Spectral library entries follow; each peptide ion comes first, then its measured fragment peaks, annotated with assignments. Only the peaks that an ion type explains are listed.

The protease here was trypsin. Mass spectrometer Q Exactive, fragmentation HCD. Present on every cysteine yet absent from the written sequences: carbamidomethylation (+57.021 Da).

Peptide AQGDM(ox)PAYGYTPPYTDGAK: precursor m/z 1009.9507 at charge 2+
[200.103,77] b2
[275.171,66] y3
[477.198,41] int(PYTD)
[491.243,132] y5
[574.250,231] int(PPYTD)
[654.309,48] y6
[702.316,51] y13++
[751.360,208] y7
[830.400,224] y8-H2O
[848.417,1000] y8
[949.458,67] y9
[1169.558,166] y11
Probability correct: 0.85

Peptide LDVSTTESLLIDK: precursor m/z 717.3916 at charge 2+
[187.108,183] int(VS)
[201.123,582] a2
[215.104,97] int(DV)
[229.119,1000] b2
[231.098,82] int(TE)
[262.140,539] y2
[312.154,157] int(ESL-H2O)
[314.209,144] int(SLL)
[330.166,144] int(ESL)
[375.224,473] y3
[488.308,494] y4
[688.423,427] y6
[817.464,182] y7
[918.518,226] y8
[1019.561,170] y9
[1106.592,474] y10
Probability correct: 0.99